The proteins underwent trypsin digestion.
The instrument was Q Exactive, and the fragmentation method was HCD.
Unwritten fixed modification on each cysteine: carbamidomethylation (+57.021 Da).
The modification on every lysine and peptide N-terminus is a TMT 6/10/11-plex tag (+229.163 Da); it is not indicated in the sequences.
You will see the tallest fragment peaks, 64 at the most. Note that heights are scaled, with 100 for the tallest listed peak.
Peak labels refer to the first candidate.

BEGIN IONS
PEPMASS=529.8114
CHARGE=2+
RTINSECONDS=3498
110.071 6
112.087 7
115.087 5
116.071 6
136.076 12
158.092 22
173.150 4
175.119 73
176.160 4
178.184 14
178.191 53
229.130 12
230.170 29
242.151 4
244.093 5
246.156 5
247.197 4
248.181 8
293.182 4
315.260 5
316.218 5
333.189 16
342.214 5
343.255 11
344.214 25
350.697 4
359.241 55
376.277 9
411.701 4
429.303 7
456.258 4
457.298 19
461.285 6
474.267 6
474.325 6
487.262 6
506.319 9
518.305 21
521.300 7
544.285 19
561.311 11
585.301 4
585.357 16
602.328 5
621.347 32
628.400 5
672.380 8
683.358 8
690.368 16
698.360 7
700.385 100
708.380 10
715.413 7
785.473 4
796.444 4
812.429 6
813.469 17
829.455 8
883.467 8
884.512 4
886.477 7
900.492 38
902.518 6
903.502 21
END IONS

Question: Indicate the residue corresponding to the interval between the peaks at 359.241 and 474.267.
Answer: The gap equals 115.026 and corresponds to aspartate (D), which has a residue mass of 115.027.

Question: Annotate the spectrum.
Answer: {"175.119": "y1 +R", "246.156": "y2 +A", "359.241": "y3 +L", "474.267": "y4 +D", "602.328": "y5 +Q", "715.413": "y6 +L", "344.214": "b1 +N", "457.298": "b2 +L", "585.357": "b3 +Q", "700.385": "b4 +D", "813.469": "b5 +L", "884.512": "b6 +A", "158.092": "y1-NH3", "229.130": "y2-NH3", "342.214": "y3-NH3", "456.258": "y4-H2O", "585.301": "y5-NH3", "683.358": "b4-NH3", "796.444": "b5-NH3", "316.218": "a1", "429.303": "a2", "785.473": "a5", "521.300": "prec-NH3^2+", "242.151": "internal-LQ", "244.093": "internal-QD", "112.087": "R-NH3 immonium", "230.170": "tag ion"}

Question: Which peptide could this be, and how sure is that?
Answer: NLQDLAR (0.99)

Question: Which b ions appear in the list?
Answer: b1, b2, b3, b4, b5 and b6.

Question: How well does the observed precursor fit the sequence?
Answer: The calculated m/z equals 529.8114; accordingly, the error equals 0.0 ppm.

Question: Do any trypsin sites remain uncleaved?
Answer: No missed sites.

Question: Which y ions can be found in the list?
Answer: y1, y2, y3, y4, y5 and y6.